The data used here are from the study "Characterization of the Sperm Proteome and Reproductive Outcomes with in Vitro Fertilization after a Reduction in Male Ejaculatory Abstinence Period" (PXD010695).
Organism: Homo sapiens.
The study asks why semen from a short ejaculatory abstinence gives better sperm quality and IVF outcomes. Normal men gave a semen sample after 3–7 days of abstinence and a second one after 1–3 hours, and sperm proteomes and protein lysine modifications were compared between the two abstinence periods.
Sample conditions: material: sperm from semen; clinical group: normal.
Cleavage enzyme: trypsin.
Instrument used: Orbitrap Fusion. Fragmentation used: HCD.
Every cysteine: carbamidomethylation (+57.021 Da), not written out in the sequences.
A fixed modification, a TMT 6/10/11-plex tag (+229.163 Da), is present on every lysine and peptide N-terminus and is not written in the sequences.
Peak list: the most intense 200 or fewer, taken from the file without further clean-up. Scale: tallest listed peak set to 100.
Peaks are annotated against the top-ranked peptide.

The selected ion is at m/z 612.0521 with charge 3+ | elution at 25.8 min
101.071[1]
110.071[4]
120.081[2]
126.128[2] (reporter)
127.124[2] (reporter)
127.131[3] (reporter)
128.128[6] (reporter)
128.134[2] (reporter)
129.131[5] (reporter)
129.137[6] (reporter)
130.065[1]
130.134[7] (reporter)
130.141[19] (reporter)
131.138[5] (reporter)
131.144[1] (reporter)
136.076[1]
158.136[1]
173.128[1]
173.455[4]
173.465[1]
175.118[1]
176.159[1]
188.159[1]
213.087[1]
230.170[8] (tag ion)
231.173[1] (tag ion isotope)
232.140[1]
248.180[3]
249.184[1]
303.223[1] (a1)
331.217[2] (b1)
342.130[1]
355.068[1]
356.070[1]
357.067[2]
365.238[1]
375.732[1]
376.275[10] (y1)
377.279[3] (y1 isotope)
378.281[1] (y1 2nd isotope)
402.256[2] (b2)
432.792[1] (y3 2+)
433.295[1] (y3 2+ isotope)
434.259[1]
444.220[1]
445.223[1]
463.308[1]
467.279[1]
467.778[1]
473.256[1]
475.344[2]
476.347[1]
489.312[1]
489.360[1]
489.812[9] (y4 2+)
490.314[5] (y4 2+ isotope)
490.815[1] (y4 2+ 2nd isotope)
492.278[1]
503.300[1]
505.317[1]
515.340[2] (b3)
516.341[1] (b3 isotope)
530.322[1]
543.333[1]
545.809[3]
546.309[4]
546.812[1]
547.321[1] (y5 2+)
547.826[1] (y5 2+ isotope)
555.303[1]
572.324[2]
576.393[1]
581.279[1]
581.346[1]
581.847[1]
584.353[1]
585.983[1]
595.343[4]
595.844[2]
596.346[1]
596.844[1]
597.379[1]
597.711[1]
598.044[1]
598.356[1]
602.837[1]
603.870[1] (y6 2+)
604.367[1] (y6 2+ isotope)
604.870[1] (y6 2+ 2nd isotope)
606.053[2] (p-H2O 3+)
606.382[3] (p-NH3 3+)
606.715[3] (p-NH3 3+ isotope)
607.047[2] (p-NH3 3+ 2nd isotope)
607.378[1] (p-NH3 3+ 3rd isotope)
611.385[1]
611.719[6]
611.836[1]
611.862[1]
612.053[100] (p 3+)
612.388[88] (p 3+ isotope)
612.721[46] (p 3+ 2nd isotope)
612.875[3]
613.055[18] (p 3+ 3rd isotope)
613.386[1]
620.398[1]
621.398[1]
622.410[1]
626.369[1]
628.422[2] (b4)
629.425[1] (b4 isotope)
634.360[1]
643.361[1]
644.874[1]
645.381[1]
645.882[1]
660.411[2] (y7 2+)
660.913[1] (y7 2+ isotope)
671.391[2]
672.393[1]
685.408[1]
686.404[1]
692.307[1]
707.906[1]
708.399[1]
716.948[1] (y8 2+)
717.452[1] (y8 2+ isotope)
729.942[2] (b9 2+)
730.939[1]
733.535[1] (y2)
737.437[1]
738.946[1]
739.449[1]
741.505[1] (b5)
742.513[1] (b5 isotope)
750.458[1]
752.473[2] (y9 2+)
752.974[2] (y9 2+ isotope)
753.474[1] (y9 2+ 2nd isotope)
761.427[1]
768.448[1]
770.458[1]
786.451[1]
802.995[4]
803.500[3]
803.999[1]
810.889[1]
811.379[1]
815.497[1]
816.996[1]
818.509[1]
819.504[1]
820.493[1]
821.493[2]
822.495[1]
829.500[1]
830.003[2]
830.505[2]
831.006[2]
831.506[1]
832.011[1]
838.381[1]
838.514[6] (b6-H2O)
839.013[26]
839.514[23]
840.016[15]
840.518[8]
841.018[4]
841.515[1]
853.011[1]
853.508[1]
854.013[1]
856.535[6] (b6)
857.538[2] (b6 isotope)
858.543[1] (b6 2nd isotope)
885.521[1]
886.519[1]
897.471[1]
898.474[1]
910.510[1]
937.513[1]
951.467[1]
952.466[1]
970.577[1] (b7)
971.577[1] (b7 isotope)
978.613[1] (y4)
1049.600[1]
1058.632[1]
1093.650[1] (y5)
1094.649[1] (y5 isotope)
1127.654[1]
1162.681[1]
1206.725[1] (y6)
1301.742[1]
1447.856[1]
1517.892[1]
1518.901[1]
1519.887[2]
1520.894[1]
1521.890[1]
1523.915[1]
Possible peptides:
1. TALLLDNMKK, probability 99%
Chemical formula: C74[13C]12H151N16[15N]3O21S | Theoretical neutral mass: 1833.1366 Da | Precursor mass error: -1.2 ppm | Explained intensity: 66% | Source protein: Anterior gradient protein 2 homolog (AGR2, O95994) | Organism: Homo sapiens | Specificity: one end was not made by the enzyme | Residues whose order the peaks leave open: none